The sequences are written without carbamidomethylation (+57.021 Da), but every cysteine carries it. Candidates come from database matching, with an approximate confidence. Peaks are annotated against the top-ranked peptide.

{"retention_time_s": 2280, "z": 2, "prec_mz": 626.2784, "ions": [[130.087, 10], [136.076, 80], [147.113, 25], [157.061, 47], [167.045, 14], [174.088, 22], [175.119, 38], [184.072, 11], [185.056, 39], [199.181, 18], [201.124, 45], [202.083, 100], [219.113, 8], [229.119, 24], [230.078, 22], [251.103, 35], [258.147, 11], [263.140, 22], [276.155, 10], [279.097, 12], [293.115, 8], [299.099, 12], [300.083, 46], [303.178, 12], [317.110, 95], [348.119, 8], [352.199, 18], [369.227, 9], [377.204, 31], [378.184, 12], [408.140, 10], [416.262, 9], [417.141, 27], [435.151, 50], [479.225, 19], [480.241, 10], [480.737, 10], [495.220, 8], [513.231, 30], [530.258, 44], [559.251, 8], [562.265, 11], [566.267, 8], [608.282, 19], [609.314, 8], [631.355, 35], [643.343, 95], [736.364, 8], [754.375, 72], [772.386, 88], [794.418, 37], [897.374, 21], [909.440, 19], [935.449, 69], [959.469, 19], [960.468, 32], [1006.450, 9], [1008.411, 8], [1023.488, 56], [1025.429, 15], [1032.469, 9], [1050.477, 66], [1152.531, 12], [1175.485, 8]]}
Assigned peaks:
147.11	y1 +K
276.16	y2 +E
377.20	y3 +T
530.26	y4 +H(ox)
643.34	y5 +L
772.39	y6 +E
935.45	y7 +Y
1050.48	y8 +D
202.08	b2 +SN
317.11	b3 +D
130.09	y1-NH3
258.15	y2-H2O
513.23	y4-NH3
754.38	y6-H2O
378.18	y6-NH3²⁺
1032.47	y8-H2O
184.07	b2-H2O
185.06	b2-NH3
299.10	b3-H2O
300.08	b3-NH3
174.09	a2
230.08	internal ND
251.10	internal DY-CO
279.10	internal DY
293.12	internal YE
408.14	internal DYE
559.25	internal YELH(ox)
136.08	Imm-Y
Leading candidate: SNDYELH(ox)TEK 0.90
Monoisotopic mass: 1250.5415 Da | Share of listed intensity explained: 60% | Backbone bonds with an ion: 8 of 9 | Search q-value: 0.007

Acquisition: The sample analysed here came from Bombyx mori. Recorded for this sample: material: whole animal; time: pupa, day 3 post-pupation; stage: pupa. Peptides were generated by digestion with trypsin. The measurements used Orbitrap Exploris 480 as the mass spectrometer and HCD for fragmentation.